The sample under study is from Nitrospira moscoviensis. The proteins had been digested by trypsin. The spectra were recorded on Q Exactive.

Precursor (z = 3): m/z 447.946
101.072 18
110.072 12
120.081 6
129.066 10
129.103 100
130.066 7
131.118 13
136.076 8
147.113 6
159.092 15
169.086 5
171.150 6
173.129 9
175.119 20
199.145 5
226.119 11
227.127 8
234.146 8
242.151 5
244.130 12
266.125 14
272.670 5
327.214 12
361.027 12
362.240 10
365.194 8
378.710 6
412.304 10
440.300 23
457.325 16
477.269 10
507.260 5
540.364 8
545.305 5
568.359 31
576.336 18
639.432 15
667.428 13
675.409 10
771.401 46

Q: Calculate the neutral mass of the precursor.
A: In daltons, 1340.816, from (m/z − 1.00728) × 3.

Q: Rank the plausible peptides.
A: RLGLQVVVDKSK (secure)

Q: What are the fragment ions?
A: 147.113 -> y1; 234.146 -> y2; 362.240 -> y3; 477.269 -> y4; 576.336 -> y5; 675.409 -> y6; 327.214 -> b3; 440.300 -> b4; 568.359 -> b5; 667.428 -> b6; 129.103 -> y1-H2O; 412.304 -> a4; 540.364 -> a5; 639.432 -> a6; 101.072 -> immonium Q